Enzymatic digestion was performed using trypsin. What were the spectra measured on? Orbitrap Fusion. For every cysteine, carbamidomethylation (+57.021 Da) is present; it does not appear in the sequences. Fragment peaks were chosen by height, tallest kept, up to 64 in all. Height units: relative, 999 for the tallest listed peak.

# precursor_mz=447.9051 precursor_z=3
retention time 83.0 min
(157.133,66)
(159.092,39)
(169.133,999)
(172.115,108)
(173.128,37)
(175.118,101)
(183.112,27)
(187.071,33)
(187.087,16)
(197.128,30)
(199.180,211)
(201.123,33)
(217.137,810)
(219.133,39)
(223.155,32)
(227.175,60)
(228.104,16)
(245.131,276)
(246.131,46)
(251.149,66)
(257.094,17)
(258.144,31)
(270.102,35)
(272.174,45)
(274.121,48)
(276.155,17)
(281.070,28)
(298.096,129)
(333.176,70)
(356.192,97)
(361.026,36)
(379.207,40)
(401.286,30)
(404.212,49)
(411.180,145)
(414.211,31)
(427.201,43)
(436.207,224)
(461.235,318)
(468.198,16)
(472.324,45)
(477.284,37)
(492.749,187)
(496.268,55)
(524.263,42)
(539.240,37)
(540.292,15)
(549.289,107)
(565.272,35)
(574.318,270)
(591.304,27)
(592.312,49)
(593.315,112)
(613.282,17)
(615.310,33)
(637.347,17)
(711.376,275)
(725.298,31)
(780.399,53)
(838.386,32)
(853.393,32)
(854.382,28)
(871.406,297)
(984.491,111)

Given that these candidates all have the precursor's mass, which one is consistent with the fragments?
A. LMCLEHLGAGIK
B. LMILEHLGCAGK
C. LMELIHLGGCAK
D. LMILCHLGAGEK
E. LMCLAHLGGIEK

Candidate D: LMILCHLGAGEK.

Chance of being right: 0.99
What each peak is: {"187.071": "internal-GE", "199.180": "internal-IL-CO", "217.137": "a2", "223.155": "internal-HL-CO", "227.175": "internal-IL", "245.131": "b2", "251.149": "internal-HL", "258.144": "y2-H2O", "270.102": "internal-CH-CO", "274.121": "internal-LC", "276.155": "y2", "298.096": "internal-CH", "333.176": "y3", "356.192": "y7^2+", "379.207": "internal-HLGA", "404.212": "y4", "411.180": "internal-LCH", "427.201": "y8-H2O^2+", "436.207": "y8^2+", "461.235": "y5", "468.198": "internal-CHLG", "492.749": "y9^2+", "496.268": "b9-H2O^2+", "524.263": "internal-ILCH", "549.289": "y10^2+", "574.318": "y6", "711.376": "y7", "853.393": "y8-H2O", "854.382": "y8-NH3", "871.406": "y8", "984.491": "y9"}